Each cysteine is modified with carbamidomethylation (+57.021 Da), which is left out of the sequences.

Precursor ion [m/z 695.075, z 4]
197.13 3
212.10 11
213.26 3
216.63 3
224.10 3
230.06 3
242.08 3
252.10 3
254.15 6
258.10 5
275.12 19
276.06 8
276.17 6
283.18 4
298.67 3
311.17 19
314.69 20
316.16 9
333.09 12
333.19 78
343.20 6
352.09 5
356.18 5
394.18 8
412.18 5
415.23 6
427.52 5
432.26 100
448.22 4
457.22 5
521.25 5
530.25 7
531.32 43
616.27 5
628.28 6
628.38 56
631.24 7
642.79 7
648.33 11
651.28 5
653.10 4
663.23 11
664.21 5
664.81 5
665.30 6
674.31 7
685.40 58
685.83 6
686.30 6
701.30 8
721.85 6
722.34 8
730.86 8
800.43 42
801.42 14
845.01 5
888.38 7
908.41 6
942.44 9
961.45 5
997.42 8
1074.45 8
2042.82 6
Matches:
1. QEAPRNMVHPNVICDGCNGPVVGTR (0.90)
Calculated mass: 2776.2956 Da
Bond coverage: 6 of 24
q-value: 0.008
Peptide ends: one end was not made by the enzyme
Stretches of unproven order: Q1-N18, T24-R25
Marked peaks: 197.13 [int PV], 212.10 [int PN], 216.63 [y4 2+], 254.15 [int GPV], 276.06 [int CD], 276.17 [y2], 311.17 [int PNV], 314.69 [y6 2+], 316.16 [y3-NH3], 333.09 [int CDG], 333.19 [y3], 343.20 [y7 2+], 415.23 [y4-NH3], 432.26 [y4], 531.32 [y5], 628.38 [y6], 685.40 [y7], 942.44 [y9-NH3]

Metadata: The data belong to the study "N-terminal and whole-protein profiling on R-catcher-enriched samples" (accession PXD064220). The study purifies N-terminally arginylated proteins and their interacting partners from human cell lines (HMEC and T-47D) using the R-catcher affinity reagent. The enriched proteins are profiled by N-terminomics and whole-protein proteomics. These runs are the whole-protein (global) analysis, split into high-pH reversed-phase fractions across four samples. The proteins had been digested by trypsin. Fragmentation: HCD; instrument: Q Exactive.